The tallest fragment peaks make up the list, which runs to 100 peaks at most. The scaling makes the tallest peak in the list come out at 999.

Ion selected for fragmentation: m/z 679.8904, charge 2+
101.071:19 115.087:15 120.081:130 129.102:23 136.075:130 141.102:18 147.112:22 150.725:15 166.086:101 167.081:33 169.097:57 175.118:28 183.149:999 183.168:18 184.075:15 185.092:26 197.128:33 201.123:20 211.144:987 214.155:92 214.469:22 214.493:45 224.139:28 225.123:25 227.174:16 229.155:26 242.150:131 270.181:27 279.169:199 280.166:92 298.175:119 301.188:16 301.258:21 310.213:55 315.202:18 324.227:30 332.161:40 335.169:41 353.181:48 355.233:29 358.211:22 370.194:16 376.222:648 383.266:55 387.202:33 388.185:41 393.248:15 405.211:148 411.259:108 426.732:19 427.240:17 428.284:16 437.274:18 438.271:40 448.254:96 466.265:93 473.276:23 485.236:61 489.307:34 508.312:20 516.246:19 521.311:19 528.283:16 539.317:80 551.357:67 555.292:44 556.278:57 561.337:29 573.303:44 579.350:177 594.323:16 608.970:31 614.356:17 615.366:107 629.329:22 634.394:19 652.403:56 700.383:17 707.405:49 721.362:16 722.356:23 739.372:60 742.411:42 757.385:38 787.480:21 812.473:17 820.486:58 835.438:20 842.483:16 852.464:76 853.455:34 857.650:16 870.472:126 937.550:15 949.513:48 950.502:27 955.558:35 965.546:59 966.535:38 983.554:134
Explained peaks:
m/z 166.086: y1
m/z 279.169: y2
m/z 376.222: y3
m/z 489.307: y4
m/z 242.150: b2
m/z 405.211: b3
m/z 573.303: b5
m/z 757.385: b7
m/z 870.472: b8
m/z 983.554: b9
m/z 358.211: y3-18
m/z 224.139: b2-18
m/z 225.123: b2-17
m/z 387.202: b3-18
m/z 388.185: b3-17
m/z 485.236: b4-17
m/z 555.292: b5-18
m/z 556.278: b5-17
m/z 739.372: b7-18
m/z 852.464: b8-18
m/z 965.546: b9-18
m/z 966.535: b9-17
m/z 101.071: a1
m/z 214.155: a2
m/z 955.558: a9
m/z 280.166: int(PSL-18)
m/z 298.175: int(PSL)
m/z 324.227: int(LLP)
m/z 332.161: int(YPA)
m/z 353.181: int(PAPS)
m/z 411.259: int(PSLL)
m/z 466.265: int(PAPSL)
m/z 508.312: int(PSLLP)
m/z 579.350: int(PAPSLL)
m/z 120.081: imm(F)
m/z 136.075: imm(Y)
Ranking:
  QLYPAPSLLPLF 99%
Mods: none
Monoisotopic mass: 1357.7646 Da
Explained intensity: 46%
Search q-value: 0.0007
Protein match: Tudor-knot domain-containing protein (PANT1444_LOCUS10993, A0A7S0EN72)
Position in protein: 405-416

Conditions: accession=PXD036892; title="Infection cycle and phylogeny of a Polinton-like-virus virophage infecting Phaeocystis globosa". The sample: method: Q Exactive HF. Proteolysis was carried out with trypsin. The peptide ions were fragmented by HCD.